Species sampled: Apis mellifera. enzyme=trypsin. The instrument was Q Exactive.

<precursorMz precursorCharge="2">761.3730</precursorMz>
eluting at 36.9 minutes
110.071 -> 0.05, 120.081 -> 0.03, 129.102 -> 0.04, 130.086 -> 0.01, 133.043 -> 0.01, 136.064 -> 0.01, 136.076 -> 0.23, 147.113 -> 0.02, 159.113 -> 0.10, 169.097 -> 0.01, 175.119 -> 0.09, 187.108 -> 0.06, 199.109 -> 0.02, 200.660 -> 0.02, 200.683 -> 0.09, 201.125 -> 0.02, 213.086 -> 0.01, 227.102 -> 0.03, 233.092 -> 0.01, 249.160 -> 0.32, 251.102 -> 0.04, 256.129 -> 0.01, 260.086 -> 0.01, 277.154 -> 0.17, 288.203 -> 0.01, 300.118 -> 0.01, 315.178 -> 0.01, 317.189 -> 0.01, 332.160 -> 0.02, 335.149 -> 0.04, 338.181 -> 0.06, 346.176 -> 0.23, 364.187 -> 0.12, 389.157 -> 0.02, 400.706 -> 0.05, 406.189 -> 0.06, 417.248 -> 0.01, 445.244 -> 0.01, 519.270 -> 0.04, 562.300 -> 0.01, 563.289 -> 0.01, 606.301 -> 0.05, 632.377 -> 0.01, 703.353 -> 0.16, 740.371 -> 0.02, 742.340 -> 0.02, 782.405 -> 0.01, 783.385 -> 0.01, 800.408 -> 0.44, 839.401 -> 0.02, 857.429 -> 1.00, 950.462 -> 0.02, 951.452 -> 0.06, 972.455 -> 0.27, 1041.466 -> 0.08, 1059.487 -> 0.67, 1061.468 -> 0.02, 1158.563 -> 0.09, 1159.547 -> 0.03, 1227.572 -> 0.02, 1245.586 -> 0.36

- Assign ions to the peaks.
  [(175.119, "y1+ +R"), (335.149, "y2+ +C[Carbamidomethyl]"), (406.189, "y3+ +A"), (519.270, "y4+ +L"), (606.301, "y5+ +S"), (703.353, "y6+ +P"), (800.408, "y7+ +P"), (400.706, "y7++"), (857.429, "y8+ +G"), (972.455, "y9+ +D"), (1059.487, "y10+ +S"), (1158.563, "y11+ +V"), (1245.586, "y12+ +S"), (277.154, "b2+ +LY"), (364.187, "b3+ +S"), (389.157, "y3-NH3+"), (783.385, "y7-NH3+"), (1227.572, "y12-H2O+"), (346.176, "b3-H2O+"), (445.244, "b4-H2O+"), (249.160, "a2+"), (159.113, "int. SV-CO"), (169.097, "int. SV-H2O"), (187.108, "int. SV"), (201.125, "int. SL"), (233.092, "int. YS-H2O"), (251.102, "int. YS"), (260.086, "int. SDG"), (133.043, "imm. C(cam)"), (136.076, "imm. Y")]

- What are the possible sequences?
  LYSVSDGPPSLAC[Carbamidomethyl]R (99%)

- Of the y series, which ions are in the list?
  y1, y2, y3, y4, y5, y6, y7, y8, y9, y10, y11 and y12.